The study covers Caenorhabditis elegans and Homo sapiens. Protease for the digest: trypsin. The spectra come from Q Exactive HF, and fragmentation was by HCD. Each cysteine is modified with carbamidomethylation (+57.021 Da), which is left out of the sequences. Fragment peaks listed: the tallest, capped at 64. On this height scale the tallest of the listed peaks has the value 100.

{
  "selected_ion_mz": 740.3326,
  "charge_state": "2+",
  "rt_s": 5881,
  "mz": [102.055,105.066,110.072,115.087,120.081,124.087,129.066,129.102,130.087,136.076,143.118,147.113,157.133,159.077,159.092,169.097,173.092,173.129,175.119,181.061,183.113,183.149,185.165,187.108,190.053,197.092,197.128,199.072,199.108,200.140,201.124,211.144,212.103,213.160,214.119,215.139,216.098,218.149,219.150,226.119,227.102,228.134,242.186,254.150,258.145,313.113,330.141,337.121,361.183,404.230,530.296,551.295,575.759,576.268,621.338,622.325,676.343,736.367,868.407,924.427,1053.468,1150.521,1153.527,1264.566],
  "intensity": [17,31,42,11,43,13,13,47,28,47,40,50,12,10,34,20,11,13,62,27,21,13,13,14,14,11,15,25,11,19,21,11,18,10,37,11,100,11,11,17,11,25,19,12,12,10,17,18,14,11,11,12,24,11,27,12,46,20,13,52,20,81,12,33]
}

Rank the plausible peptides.
SQNPEGMDFLGER
Probability correct: 99%

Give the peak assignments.
175.119 (y1), 361.183 (y3), 621.338 (y5), 736.367 (y6), 924.427 (y8), 1053.468 (y9), 1150.521 (y10), 575.759 (y10²⁺), 1264.566 (y11), 216.098 (b2), 330.141 (b3), 199.072 (b2-NH3), 313.113 (b3-NH3), 102.055 (imm E), 120.081 (imm F)

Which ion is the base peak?
m/z 216.098 is due to b2, that is, the first 2 residues (SQ), charge 1+.

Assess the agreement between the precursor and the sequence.
Error +3.1 ppm vs. calculated m/z 740.3303.